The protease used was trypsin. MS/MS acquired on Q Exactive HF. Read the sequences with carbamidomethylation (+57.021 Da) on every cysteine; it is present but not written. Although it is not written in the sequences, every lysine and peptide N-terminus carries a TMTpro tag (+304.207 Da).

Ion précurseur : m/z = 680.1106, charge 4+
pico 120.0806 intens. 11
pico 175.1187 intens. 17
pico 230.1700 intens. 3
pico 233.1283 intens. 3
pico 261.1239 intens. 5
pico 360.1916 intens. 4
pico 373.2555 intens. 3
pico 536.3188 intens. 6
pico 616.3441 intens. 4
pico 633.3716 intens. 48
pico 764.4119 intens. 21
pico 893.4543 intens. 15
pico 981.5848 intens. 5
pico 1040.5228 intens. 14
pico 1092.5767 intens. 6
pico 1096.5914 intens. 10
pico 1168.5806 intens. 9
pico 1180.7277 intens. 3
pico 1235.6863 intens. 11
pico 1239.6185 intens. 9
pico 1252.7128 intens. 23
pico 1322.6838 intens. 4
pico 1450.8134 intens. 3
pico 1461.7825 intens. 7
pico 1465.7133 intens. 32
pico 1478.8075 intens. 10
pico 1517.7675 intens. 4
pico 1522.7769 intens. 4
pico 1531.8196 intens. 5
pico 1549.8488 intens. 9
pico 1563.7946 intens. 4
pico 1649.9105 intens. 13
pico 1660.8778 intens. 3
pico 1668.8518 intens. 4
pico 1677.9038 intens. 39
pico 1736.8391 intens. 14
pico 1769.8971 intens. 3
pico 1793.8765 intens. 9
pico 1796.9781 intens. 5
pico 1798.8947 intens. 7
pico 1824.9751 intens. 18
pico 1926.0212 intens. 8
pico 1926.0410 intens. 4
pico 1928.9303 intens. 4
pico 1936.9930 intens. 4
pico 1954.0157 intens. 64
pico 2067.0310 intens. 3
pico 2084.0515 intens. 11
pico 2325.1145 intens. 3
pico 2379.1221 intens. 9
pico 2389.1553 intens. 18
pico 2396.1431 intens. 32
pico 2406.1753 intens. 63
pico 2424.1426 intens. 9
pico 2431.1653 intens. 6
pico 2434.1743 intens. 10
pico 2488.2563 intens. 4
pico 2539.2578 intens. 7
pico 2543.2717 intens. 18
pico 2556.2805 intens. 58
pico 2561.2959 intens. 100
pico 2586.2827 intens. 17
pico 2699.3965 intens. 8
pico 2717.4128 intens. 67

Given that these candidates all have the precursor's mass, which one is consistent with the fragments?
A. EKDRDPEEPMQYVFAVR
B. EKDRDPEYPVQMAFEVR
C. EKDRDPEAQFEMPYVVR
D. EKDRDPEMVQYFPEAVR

EKDRDPEAQFEMPYVVR, labeled C.

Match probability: 99%
Annotated peaks: [(120.0806, "Imm-F"), (175.1187, "y1"), (233.1283, "internal PY-CO"), (261.1239, "internal PY"), (360.1916, "internal PYV"), (373.2555, "y3"), (536.3188, "y4"), (616.3441, "y5-NH3"), (633.3716, "y5"), (764.4119, "y6"), (893.4543, "y7"), (981.5848, "b3"), (1040.5228, "y8"), (1168.5806, "y9"), (1235.6863, "b5-NH3"), (1239.6185, "y10"), (1252.7128, "b5"), (1450.8134, "a7"), (1461.7825, "b7-NH3"), (1465.7133, "y12"), (1478.8075, "b7"), (1549.8488, "b8"), (1649.9105, "a9"), (1660.8778, "b9-NH3"), (1677.9038, "b9"), (1736.8391, "y14"), (1796.9781, "a10"), (1824.9751, "b10"), (1926.0212, "a11"), (1936.9930, "b11-NH3"), (1954.0157, "b11"), (2067.0310, "b12-H2O"), (2717.4128, "precursor")]